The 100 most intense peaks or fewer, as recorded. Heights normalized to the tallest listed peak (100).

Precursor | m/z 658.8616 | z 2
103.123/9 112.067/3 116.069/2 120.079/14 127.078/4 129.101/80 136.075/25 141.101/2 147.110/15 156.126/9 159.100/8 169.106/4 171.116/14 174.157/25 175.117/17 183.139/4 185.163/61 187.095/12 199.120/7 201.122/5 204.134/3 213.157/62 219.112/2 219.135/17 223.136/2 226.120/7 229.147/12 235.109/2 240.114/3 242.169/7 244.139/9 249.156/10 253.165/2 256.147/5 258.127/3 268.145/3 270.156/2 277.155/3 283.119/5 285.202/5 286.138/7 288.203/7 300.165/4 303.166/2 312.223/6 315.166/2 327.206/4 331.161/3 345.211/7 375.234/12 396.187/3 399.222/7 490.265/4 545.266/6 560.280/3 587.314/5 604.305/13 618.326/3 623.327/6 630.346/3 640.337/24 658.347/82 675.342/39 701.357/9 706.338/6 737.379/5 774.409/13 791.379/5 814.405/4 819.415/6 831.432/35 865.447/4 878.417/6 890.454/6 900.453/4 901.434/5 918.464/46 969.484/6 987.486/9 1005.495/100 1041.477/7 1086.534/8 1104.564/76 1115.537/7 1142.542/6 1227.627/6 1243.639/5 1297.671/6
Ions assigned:
175.117	y1
288.203	y2
375.234	y3
490.265	y4
604.305	y5
675.342	y6
774.409	y7
831.432	y8
918.464	y9
1005.495	y10
1104.564	y11
213.157	b2
814.405	y8-NH3
900.453	y9-H2O
901.434	y9-NH3
987.486	y10-H2O
185.163	a2
201.122	internal-SL
315.166	internal-SGVA
331.161	internal-VSSG
Suggested sequence: LVVSSGVANDSLR - confident, 99%
Modifications: none; Formula: C55H97N17O20; Calculated mass: 1315.7096 Da; Precursor error: -0.7 ppm; Intensity explained: 46%; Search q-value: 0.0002; Stretches of unproven order: L1-V2

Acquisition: Peptides were produced with trypsin as the protease.